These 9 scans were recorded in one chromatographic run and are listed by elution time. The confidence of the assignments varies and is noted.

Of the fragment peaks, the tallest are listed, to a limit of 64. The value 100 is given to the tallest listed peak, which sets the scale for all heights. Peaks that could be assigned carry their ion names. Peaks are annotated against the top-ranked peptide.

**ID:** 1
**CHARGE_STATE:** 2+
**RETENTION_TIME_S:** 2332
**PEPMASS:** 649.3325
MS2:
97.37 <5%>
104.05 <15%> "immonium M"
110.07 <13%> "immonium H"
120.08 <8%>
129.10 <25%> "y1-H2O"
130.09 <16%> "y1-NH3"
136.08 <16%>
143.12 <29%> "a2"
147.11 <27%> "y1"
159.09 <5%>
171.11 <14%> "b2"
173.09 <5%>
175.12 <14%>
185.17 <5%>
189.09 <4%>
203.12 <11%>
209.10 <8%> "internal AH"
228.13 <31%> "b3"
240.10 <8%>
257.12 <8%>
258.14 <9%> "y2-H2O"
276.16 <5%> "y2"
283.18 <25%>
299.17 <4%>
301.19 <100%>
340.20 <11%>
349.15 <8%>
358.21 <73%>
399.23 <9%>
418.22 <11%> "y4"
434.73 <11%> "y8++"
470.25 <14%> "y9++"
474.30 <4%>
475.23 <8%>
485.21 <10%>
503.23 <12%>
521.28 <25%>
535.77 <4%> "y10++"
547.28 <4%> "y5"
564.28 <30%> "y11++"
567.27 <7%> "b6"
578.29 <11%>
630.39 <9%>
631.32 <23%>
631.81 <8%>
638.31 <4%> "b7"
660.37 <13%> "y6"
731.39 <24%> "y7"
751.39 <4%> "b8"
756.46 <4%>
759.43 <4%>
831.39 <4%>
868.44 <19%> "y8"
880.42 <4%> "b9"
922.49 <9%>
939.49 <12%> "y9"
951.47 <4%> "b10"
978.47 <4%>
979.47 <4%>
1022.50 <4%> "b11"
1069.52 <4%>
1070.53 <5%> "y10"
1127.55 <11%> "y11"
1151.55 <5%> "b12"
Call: GIGMAHALEAAEK
Estimated confidence: 0.99
Monoisotopic mass: 1296.6496 Da
Precursor neutral mass: 1296.650 Da
Peptide ends: one end was not made by the enzyme
Residues the ladder does not order: G1-I2

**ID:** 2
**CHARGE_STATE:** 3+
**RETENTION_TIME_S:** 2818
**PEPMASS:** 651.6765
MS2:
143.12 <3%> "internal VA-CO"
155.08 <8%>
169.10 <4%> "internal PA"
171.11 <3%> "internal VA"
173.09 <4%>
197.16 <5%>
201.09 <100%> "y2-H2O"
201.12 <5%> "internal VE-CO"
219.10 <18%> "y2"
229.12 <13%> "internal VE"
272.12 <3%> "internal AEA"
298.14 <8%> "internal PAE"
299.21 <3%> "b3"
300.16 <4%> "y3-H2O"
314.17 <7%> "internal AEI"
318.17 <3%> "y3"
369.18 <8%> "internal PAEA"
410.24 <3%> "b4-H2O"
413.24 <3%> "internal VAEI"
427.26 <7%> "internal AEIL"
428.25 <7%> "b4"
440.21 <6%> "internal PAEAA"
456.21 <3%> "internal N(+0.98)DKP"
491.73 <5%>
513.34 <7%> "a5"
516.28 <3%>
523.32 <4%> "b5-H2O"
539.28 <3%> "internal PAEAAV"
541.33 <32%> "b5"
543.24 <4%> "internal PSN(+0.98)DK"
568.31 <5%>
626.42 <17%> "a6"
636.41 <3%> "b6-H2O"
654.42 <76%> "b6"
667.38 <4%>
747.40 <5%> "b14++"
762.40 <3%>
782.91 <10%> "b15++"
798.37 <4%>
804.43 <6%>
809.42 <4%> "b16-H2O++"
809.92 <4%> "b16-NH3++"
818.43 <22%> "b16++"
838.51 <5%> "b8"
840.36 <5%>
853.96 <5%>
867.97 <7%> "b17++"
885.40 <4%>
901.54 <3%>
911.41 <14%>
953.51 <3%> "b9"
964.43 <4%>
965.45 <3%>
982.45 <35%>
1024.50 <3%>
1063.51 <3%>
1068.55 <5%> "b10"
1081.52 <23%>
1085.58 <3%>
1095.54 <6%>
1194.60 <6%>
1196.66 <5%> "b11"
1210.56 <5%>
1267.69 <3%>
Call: KVAEILPSN(+0.98)DKPAEAAVEA
Estimated confidence: 0.98
Monoisotopic mass: 1952.0102 Da
Precursor neutral mass: 1952.008 Da
Residues the ladder does not order: K1-A3, P7-S8, P12-E14, E18-A19

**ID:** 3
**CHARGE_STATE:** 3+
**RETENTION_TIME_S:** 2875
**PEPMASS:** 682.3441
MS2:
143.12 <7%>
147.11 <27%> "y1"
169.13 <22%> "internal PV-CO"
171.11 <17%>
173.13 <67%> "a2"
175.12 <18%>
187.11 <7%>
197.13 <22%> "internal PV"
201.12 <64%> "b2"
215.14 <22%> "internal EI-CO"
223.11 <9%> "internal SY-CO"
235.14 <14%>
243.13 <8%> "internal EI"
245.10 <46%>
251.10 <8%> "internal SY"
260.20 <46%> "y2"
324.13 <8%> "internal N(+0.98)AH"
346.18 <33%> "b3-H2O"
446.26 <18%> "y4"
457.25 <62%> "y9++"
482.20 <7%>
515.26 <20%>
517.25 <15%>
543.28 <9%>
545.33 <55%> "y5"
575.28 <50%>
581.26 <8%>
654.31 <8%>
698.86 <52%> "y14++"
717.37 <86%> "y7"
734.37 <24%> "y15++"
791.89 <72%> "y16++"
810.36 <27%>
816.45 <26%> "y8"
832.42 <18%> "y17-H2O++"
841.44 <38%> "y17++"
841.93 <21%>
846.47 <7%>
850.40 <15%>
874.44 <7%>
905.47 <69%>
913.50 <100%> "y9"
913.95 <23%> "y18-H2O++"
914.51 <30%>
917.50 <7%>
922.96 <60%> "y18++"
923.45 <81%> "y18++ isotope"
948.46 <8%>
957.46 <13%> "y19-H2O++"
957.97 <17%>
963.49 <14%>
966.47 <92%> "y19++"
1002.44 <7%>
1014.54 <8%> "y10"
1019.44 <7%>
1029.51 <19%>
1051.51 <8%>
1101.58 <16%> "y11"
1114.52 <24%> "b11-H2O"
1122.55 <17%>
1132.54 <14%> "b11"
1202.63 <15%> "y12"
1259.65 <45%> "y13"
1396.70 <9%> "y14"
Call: ISYVN(+0.98)AHGTSTPVGDVGEIK
Estimated confidence: 0.99
Monoisotopic mass: 2044.0113 Da
Precursor neutral mass: 2044.010 Da
Residues the ladder does not order: G14-D15, G17-E18

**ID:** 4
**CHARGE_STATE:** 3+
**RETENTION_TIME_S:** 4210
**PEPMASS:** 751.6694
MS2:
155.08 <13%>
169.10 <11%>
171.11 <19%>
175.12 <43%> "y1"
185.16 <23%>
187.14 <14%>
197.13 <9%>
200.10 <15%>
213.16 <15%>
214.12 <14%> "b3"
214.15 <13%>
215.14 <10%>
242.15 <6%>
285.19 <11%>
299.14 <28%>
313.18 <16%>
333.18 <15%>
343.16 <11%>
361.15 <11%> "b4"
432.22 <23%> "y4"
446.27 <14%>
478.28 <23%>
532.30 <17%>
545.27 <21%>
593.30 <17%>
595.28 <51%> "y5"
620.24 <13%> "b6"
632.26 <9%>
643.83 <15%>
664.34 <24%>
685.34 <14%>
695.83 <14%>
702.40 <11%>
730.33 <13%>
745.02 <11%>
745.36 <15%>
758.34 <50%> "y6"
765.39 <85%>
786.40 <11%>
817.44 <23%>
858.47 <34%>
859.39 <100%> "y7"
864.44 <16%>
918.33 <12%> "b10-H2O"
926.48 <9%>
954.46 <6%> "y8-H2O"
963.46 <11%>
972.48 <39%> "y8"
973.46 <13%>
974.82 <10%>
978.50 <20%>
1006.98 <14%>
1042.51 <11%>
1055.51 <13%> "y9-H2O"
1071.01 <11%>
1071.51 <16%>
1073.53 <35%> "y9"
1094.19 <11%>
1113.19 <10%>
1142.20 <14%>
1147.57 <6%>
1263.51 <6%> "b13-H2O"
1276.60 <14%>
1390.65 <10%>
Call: AAAM(+15.99)MQN(+0.98)GGSMLTLTYYGAER
Estimated confidence: 0.80
Runners-up: AAAMM(+15.99)QN(+0.98)GGSMLTLTYYGAER [0.10]
Positional isomers that this scan does not fully resolve.
Precursor neutral mass: 2251.986 Da

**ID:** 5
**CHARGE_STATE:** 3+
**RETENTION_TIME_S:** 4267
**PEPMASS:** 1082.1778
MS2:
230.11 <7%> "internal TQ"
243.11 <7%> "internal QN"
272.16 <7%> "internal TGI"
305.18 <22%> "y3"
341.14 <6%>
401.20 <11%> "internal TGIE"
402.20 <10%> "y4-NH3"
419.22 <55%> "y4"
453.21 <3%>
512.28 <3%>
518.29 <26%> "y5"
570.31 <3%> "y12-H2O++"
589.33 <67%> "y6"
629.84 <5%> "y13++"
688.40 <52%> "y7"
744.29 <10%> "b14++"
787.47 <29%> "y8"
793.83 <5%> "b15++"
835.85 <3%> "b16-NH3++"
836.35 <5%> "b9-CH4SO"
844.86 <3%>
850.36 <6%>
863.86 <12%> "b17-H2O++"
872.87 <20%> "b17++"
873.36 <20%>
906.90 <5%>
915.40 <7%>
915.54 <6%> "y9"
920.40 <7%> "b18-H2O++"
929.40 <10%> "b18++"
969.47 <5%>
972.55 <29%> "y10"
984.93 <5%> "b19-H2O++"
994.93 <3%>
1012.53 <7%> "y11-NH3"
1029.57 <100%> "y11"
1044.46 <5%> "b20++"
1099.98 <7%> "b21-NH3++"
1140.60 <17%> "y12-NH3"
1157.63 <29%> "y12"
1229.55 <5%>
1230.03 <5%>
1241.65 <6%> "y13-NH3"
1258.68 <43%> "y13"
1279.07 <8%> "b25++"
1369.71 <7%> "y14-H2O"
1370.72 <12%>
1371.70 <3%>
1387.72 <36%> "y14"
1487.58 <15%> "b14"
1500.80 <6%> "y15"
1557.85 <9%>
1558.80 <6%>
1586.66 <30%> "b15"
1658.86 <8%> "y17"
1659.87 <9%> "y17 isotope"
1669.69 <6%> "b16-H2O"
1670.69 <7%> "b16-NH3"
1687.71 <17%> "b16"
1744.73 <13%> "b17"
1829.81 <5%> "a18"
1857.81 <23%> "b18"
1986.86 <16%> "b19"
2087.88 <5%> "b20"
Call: ACS[-18.0106]AM[+15.9949]GMHIIQNCEVTGIETQGGQVVAVNTGK
Estimated confidence: 0.20
Runners-up: ACS[-18.0106]AMGM[+15.9949]HIIQNCEVTGIETQGGQVVAVNTGK [0.10]
Positional isomers that this scan does not fully resolve.
Precursor neutral mass: 3243.512 Da

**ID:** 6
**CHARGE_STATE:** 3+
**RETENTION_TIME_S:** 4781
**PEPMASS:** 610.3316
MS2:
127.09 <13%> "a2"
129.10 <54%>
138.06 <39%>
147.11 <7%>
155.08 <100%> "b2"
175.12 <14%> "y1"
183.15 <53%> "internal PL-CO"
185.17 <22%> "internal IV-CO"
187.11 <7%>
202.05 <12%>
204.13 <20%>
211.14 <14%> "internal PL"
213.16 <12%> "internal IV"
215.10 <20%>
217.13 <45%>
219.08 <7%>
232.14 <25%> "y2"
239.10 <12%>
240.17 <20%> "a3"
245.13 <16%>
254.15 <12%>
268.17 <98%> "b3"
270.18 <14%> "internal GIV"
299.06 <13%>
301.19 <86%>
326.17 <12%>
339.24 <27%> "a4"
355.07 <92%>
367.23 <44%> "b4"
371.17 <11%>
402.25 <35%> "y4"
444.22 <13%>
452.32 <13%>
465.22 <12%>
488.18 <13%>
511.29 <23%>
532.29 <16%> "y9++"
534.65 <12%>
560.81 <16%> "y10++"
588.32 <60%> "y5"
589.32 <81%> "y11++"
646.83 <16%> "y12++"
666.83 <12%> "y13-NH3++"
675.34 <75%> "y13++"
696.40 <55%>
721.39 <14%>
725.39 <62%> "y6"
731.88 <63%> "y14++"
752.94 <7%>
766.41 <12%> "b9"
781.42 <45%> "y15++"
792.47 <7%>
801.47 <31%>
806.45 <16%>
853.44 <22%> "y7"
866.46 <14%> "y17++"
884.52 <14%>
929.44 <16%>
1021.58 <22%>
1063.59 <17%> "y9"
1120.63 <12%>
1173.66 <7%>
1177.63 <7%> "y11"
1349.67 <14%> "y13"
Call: PGIVLGDGGPLQHWGIGR
Estimated confidence: 0.99
Monoisotopic mass: 1827.9744 Da
Precursor neutral mass: 1827.973 Da
Residues the ladder does not order: P10-L11, G15-I16

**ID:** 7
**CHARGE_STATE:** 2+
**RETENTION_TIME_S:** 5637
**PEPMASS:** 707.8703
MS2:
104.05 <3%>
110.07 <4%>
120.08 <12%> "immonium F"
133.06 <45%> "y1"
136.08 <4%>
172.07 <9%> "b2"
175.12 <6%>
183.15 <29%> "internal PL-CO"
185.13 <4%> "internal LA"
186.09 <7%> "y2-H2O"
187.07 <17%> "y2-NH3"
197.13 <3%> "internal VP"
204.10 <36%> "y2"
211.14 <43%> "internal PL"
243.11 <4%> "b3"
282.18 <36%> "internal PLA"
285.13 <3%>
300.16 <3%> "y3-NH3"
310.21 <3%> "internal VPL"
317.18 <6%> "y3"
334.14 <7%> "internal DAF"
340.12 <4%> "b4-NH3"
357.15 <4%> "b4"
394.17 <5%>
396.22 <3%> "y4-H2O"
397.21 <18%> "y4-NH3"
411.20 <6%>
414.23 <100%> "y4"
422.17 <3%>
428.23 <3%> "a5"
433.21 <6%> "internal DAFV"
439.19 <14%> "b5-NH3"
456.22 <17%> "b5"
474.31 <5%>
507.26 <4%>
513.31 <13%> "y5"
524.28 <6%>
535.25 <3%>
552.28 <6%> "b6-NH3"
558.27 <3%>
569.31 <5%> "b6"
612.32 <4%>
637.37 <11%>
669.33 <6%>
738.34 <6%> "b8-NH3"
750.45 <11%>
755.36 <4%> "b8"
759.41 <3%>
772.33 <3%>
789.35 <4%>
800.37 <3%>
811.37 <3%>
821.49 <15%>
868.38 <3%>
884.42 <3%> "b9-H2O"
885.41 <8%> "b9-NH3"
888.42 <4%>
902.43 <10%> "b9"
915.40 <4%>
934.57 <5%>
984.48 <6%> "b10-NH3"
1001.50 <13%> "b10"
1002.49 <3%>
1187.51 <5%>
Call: GNANVIDAFVPLAN
Estimated confidence: 0.99
Monoisotopic mass: 1413.7252 Da
Precursor neutral mass: 1413.726 Da
Peptide ends: one end was not made by the enzyme
Residues the ladder does not order: G1-N2, D7-A8

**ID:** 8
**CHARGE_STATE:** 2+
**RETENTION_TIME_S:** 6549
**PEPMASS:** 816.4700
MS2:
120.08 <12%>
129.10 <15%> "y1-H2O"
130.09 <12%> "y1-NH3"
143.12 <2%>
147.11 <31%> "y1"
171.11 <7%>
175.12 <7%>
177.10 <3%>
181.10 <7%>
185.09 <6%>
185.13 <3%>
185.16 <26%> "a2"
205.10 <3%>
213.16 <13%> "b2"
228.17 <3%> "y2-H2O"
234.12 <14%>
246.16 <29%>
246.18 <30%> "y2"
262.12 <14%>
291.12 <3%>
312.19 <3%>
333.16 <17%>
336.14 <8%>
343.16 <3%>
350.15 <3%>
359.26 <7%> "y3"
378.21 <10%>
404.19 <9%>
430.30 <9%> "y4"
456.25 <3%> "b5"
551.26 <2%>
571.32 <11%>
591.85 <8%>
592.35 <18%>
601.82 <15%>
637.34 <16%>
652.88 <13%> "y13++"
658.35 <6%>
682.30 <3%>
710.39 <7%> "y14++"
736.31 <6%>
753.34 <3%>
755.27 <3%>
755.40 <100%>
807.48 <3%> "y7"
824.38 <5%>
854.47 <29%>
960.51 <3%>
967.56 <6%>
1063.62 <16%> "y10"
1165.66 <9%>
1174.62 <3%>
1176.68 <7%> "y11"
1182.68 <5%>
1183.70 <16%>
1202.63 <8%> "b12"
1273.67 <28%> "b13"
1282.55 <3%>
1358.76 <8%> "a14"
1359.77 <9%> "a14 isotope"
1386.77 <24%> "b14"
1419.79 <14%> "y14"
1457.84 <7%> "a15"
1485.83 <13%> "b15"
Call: VIDGALGAQLLEAIVK and a sodium ion in place of a proton (+21.982 Da), position not fixed by the fragments
Estimated confidence: 0.90
Precursor neutral mass: 1630.925 Da

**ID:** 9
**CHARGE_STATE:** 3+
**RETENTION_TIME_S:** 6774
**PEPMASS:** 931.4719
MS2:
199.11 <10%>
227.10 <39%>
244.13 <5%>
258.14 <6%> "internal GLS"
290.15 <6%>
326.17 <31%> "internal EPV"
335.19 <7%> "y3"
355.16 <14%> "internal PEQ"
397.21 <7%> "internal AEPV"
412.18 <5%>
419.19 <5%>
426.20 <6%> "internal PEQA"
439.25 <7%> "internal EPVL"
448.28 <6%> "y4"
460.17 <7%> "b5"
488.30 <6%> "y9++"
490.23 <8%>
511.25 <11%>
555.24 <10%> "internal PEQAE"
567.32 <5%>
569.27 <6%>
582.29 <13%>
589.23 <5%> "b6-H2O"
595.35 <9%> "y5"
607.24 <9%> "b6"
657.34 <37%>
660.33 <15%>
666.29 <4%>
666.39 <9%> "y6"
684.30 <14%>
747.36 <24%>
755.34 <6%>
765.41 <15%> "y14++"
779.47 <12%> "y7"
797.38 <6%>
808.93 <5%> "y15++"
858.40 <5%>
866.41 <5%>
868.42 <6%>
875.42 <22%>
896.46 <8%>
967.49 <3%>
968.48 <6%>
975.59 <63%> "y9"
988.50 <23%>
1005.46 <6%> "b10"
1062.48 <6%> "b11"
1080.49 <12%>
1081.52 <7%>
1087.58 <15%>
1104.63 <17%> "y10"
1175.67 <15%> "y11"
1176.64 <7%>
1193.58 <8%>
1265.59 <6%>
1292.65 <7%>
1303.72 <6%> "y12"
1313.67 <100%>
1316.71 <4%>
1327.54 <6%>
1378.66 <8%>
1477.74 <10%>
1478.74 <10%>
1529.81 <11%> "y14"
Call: DESGAFIEGVGLSPEQAEPVLAFLTSK isolated at M+1
Estimated confidence: 0.99
Monoisotopic mass: 2790.3964 Da
Precursor neutral mass: 2791.394 Da (M+1 peak)
Residues the ladder does not order: D1-A5, I7-V10, P14-E15, P19-V20, T25-K27

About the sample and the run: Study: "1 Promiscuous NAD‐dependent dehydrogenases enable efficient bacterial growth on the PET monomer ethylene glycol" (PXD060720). The sample material stems from Paracoccus denitrificans SD1. The study asks which enzymes let Paracoccus denitrificans grow on the PET monomer ethylene glycol. Label-free whole-cell proteomics compared cells grown on ethylene glycol with cells grown on glyoxylate, and also profiled laboratory-evolved strains grown on ethylene glycol. Cell pellets lysed in detergent with heat and sonication, reduced (TCEP), alkylated (iodoacetamide), SP3 cleanup and tryptic digest, C18 desalting; nanoLC C18 reversed-phase, Orbitrap, data-independent acquisition. Proteins were digested with trypsin. Instrument used: Orbitrap Exploris 480. Fragmentation used: HCD.